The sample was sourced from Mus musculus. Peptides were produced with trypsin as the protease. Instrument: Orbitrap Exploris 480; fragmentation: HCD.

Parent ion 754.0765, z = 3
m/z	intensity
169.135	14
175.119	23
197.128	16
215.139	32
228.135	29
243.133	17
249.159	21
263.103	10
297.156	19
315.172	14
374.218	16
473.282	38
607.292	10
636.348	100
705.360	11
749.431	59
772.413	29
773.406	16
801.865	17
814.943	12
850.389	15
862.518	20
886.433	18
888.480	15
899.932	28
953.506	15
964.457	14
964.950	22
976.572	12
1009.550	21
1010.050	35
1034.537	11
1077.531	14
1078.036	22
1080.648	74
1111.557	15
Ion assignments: 175.119 [y1+], 215.139 [a2+], 243.133 [b2+], 772.413 [y6+], 814.943 [y13++], 888.480 [y14++], 953.506 [b16-NH3++], 1009.550 [y16++], 1010.050 [y16++ 13C], 1034.537 [y8+]
Suggested sequence: EILEFPIREVYVPHTVYR
Estimated confidence: strong, 90%
Mods: none; Calculated mass: 2259.2052 Da; Precursor error: +1.1 ppm; Explained intensity: 25%; Cleavages seen: 6 of 17
Probable co-eluting peptide: KFFYSDQNVDSRDPVQLNLLYVQAR, charge 4, m/z 754.64; its peaks: 473.282 [y4+], 636.348 [y5+], 749.431 [y6+], 862.518 [y7+]